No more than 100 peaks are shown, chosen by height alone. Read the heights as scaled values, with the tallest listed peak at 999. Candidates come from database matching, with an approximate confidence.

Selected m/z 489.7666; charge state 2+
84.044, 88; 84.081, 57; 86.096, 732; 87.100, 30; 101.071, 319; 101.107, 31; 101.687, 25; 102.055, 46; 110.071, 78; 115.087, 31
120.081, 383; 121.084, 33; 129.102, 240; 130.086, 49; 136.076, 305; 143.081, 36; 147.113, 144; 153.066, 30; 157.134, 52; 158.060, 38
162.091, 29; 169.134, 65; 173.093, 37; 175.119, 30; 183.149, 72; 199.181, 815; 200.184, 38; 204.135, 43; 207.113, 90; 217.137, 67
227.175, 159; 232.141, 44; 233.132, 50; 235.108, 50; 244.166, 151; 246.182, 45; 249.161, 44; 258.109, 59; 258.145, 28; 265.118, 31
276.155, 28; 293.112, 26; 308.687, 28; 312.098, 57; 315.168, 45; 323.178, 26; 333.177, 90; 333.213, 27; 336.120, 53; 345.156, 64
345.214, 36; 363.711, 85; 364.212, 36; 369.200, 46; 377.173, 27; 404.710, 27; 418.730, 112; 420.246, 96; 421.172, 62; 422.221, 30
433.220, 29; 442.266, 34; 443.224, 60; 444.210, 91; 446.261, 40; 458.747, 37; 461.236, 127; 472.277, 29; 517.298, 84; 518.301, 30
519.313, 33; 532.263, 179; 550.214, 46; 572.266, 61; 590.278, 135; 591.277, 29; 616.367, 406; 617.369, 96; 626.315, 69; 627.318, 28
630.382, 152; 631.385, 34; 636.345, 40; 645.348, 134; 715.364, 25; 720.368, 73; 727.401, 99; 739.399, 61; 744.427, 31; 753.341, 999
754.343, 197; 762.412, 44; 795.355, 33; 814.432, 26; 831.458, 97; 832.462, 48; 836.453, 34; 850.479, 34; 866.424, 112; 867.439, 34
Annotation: 147.113 -> y(1); 246.182 -> y(2); 333.213 -> y(3); 420.246 -> y(4); 519.313 -> y(5); 616.367 -> y(6); 308.687 -> y(6)²⁺; 744.427 -> y(7); 831.458 -> y(8); 235.108 -> b(2); 129.102 -> y(1)-H2O; 130.086 -> y(1)-NH3; 727.401 -> y(7)-NH3; 363.711 -> y(7)-H2O²⁺; 814.432 -> y(8)-NH3; 345.156 -> b(3)-H2O; 207.113 -> a(2); 84.044 -> imm Q-NH3; 84.081 -> imm K-NH3; 101.071 -> imm Q; 101.107 -> imm K; 120.081 -> imm F; 121.084 -> imm F isotope; 364.212 -> y(7)-H2O²⁺ isotope; 617.369 -> y(6) isotope; 832.462 -> y(8) isotope
Suggested sequence: FSQPVSSVK, very strong
Explained intensity: 28%
Bonds covered: 8 of 8
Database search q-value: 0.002
Precursor neutral mass: 977.519 Da
Termini: one end was not made by the enzyme
Stretches of unproven order: none

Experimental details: Biological source: Prevotella intermedia ATCC 25611 = DSM 20706. Sample details: strain: ATCC 25611. Protease: trypsin. Which instrument? Orbitrap Fusion Lumos.